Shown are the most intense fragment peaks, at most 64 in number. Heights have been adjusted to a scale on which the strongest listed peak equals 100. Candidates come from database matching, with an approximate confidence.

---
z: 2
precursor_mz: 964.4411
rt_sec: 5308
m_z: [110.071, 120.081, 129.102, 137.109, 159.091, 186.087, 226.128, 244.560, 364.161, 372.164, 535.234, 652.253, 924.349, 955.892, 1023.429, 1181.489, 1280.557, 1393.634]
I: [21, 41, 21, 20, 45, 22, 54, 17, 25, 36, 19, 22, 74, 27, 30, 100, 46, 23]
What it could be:
1) GQWYLVGTVSWGDDC(cam)GK (confident, 99%)
Modified residues: carbamidomethylation on C15
Formula: C86H122N22O27S
Intensity explained: 68%
Protein: Mannan-binding lectin serine protease 1 (MASP1, P48740)
Position in protein: 658-674
Measured neutral mass: 1926.868 Da
Peak assignments: 1181.49 (y11), 924.35 (y8), 1280.56 (y12), 159.09 (immonium W), 372.16 (b3), 1023.43 (y9), 364.16 (y3), 1393.63 (y13), 186.09 (b2), 129.10 (y1-H2O), 535.23 (b4)

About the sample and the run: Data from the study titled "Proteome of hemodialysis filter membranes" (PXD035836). The sample originates from Homo sapiens. Recorded for this sample: material: hemodialysis membrane eluate; clinical group: end stage renal disease; treatment: hemodialysis; extract: chaotropic buffer elution; time: day 9; method: Orbitrap Exploris 480 with FAIMS. The peptides result from digestion with trypsin. Precursor fragmentation: HCD.